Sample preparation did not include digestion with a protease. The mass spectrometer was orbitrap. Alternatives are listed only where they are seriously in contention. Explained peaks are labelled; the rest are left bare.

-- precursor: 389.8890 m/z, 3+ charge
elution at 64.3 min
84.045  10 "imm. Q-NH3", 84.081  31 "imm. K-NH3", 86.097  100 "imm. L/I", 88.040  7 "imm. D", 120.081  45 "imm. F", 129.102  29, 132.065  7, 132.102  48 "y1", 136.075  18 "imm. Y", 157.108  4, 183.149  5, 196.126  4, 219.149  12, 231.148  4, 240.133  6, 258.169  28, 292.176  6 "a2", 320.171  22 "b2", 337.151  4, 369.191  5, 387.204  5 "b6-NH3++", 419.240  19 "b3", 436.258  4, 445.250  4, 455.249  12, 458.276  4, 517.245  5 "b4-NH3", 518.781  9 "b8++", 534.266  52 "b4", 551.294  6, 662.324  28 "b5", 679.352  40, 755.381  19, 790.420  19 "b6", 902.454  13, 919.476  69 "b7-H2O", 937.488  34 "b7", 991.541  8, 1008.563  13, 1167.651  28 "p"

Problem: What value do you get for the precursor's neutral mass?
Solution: 1166.645 Da; that is (m/z − 1.00728) times 3.

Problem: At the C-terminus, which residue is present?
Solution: Leucine or isoleucine [L/I].

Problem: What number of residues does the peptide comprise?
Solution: 9 residues in total.

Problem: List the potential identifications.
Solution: RYVDQKFVL (confidence 0.99)